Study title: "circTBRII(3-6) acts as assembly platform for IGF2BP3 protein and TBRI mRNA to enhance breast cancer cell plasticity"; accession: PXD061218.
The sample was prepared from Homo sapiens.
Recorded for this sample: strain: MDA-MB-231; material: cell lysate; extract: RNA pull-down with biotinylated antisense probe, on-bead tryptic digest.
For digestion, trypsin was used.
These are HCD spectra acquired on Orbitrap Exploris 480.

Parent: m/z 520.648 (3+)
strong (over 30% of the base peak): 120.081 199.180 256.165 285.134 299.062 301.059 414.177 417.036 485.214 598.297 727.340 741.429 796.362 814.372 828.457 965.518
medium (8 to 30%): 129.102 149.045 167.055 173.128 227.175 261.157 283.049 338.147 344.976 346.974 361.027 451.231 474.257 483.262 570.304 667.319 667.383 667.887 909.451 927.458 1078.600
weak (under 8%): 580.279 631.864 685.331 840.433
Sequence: LLAALLHSPQLVER (confidence 0.90)
Intensity explained: 27%
Protein: Protein NCBP2AS2 (NCBP2AS2, Q69YL0)
Protein positions: 6-19
Observed mass: 1558.922 Da
Order not fixed by the main ion series: A4-L5, P9-R14
Annotated peaks:
mz,ion
199.18,a2
227.18,b2
256.17,LAA internal
474.26,y8-18^2
483.26,y8^2
631.86,y11^2
667.38,y12^2
667.89,y12^2 iso1
741.43,y6
828.46,y7
965.52,y8
1078.60,y9